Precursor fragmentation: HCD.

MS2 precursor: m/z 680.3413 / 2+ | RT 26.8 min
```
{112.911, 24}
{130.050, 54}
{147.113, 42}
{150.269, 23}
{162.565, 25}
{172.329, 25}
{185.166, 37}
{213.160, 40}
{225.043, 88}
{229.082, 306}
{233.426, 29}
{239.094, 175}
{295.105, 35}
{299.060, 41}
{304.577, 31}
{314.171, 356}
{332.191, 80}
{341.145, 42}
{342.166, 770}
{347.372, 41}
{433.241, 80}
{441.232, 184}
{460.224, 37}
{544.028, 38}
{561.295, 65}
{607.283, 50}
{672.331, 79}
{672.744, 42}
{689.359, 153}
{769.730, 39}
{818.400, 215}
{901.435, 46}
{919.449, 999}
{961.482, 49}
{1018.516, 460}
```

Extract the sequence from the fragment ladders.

For the precursor at m/z 680.3413 in charge state 2+, the neutral mass is 1358.668 Da.

Start at 19.018 (water plus a proton) and follow the y series from the C-terminus:
y1 147.113: +128.095 = K
y3 332.191: +185.078 = a mass that would fit A + N, or G + Q
y4 433.241: +101.050 = T
y5 561.295: +128.054 = Q
y6 689.359: +128.064 = Q
y7 818.400: +129.041 = E
y8 919.449: +101.049 = T
y9 1018.516: +99.067 = V
Spacing between the final y ion and MH+: 341.16 = a stretch that the mass alone does not identify

Stepping through the b ions from the N-terminus, beginning from a proton (1.007):
b2 229.082: +228.075 = a mass that would fit M + P, or N + N
b3 342.166: +113.084 = L/I
b4 441.232: +99.066 = V

What the steps support is <228.075>LVTEQQT<185.078>K; they leave the rest open. Leu and Ile weigh the same, so both are written L.

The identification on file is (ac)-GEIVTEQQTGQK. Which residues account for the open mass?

- (ac)-GE: calculated 228.075, observed 228.075
- GQ: calculated 185.080, observed 185.078
Its calculated mass is 1358.668 Da, and the precursor gives 1358.668.

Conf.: near certain
Fragment annotation:
y1 147.113
int. IV-CO 185.166
int. IV 213.160
b2 229.082
a3 314.171
y3 332.191
b3 342.166
y4 433.241
b4 441.232
y8^2+ 460.224
y5 561.295
y6-NH3 672.331
y6 689.359
y7 818.400
y8-H2O 901.435
y8 919.449
y9 1018.516